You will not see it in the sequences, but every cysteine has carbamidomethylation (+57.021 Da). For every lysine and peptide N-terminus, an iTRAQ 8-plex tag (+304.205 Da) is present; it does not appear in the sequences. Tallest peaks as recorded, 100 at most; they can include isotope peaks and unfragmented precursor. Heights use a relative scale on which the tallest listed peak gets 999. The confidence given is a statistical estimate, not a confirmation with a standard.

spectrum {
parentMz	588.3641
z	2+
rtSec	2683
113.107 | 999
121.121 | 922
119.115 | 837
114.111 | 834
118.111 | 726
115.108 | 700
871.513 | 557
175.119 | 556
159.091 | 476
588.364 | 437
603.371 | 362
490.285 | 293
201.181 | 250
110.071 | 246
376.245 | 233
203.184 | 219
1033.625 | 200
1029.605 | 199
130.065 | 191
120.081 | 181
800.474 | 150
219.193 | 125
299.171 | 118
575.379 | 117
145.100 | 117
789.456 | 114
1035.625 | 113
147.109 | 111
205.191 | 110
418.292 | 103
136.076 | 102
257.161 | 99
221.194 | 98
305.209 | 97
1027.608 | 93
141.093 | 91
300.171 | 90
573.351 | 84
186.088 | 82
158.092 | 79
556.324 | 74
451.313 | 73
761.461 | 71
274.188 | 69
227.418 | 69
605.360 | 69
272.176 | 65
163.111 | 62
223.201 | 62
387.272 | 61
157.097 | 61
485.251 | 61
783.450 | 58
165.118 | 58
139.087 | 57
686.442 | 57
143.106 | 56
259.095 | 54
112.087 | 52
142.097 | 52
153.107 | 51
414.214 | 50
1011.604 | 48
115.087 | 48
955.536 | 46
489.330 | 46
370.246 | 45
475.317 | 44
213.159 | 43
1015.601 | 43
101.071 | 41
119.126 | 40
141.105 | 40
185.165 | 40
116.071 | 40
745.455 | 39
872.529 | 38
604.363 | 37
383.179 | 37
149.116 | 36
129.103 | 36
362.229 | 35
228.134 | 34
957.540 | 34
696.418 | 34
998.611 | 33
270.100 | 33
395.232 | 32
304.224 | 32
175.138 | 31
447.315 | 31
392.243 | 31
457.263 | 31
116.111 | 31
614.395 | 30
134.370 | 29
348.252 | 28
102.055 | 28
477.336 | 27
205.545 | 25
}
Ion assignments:
imm. R-NH3 112.087
reporter ion 113.107
reporter ion 114.111
reporter ion 115.108
reporter ion 116.111
reporter ion 118.111
reporter ion 119.115
reporter ion 121.121
y1-NH3 158.092
imm. W 159.091
y1 175.119
y2-NH3 257.161
y2 274.188
a1 348.252
y3-NH3 370.246
b1 376.245
y3 387.272
internal-NIW 414.214
b2 490.285
y4-NH3 556.324
y4 573.351
a3 575.379
parent^2+ 588.364
b3 603.371
y5 686.442
a4 761.461
y6-NH3 783.450
b4 789.456
y6 800.474
Ranking:
1. ANIWLVR: almost certain
Modifications: only the fixed ones | Mass error: +0.6 ppm | Backbone bonds with an ion: 6 of 6

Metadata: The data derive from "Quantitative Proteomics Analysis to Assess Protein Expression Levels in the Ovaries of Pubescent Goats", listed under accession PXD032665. Origin (species): Capra hircus. The sample: strain: Anhui white goat; material: ovary; itraq mix: prepubertal and pubertal ovaries. For digestion, trypsin was used. The instrument used was Q Exactive HF.